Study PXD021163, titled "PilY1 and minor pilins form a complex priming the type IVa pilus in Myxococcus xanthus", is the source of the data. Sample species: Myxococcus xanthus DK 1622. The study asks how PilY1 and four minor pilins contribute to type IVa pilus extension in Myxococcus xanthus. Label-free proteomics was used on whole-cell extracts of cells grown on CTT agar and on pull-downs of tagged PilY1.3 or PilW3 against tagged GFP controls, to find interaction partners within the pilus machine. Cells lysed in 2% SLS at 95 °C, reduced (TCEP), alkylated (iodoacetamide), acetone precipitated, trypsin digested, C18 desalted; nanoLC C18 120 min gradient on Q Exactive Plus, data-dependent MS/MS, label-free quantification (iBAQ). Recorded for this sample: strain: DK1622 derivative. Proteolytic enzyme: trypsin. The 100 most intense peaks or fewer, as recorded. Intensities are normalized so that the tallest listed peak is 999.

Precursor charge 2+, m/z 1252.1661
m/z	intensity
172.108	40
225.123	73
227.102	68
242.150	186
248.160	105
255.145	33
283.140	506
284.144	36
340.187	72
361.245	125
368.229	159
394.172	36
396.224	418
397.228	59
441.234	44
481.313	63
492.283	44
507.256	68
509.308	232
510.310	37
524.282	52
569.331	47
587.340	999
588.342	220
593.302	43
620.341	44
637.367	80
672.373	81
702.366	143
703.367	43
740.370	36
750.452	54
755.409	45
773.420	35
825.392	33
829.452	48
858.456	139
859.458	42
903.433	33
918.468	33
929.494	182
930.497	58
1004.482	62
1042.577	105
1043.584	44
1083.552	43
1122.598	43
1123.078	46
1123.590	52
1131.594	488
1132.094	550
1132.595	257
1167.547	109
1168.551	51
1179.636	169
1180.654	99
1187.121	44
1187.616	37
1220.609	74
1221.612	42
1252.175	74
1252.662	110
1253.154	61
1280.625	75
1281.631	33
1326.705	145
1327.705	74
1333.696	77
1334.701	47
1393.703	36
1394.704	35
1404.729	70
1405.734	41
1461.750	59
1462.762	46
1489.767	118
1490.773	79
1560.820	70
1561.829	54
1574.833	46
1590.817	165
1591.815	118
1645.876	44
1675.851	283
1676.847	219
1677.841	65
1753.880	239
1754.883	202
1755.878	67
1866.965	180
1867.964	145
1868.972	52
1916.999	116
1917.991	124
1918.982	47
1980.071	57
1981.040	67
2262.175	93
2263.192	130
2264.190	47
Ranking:
- IQPGQIIYTYFHLAGVDPELTK (secure)
Modifications: none; Monoisotopic mass: 2502.3159 Da; Precursor error: +0.7 ppm; Share of listed intensity explained: 76%; Bonds covered: 16 of 21; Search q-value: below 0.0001; Measured neutral mass: 2502.318 Da; Order taken from the database: I1-Q2, P3-G4, G15-V16, P18-E19, T21-K22
Matched peaks:
* 225.123 = b2-17
* 227.102 = internal-PE
* 242.150 = b2
* 248.160 = y2
* 283.140 = internal-QPG
* 284.144 = internal-QPG isotope
* 340.187 = internal-PEL
* 361.245 = y3
* 368.229 = a4
* 396.224 = b4
* 397.228 = b4 isotope
* 441.234 = internal-PELT
* 507.256 = b5-17
* 509.308 = internal-PGQII
* 510.310 = internal-PGQII isotope
* 524.282 = b5
* 569.331 = y5-18
* 587.340 = y5
* 588.342 = y5 isotope
* 620.341 = b6-17
* 637.367 = b6
* 672.373 = internal-PGQIIY
* 702.366 = y6
* 703.367 = y6 isotope
* 750.452 = b7
* 858.456 = y8
* 859.458 = y8 isotope
* 929.494 = y9
* 930.497 = y9 isotope
* 1042.577 = y10
* 1043.584 = y10 isotope
* 1122.598 = y20-18^2+
* 1123.078 = y20-17^2+
* 1131.594 = y20^2+
* 1132.094 = y20^2+ isotope
* 1132.595 = y20^2+ 2nd isotope
* 1179.636 = y11
* 1326.705 = y12
* 1327.705 = y12 isotope
* 1461.750 = b12
* 1462.762 = b12 isotope
* 1489.767 = y13
* 1490.773 = y13 isotope
* 1574.833 = b13
* 1590.817 = y14
* 1591.815 = y14 isotope
* 1645.876 = b14
* 1753.880 = y15
* 1754.883 = y15 isotope
* 1755.878 = y15 2nd isotope
* 1866.965 = y16
* 1867.964 = y16 isotope
* 1868.972 = y16 2nd isotope
* 1916.999 = b17
* 1917.991 = b17 isotope
* 1918.982 = b17 2nd isotope
* 2262.175 = y20
* 2263.192 = y20 isotope
* 2264.190 = y20 2nd isotope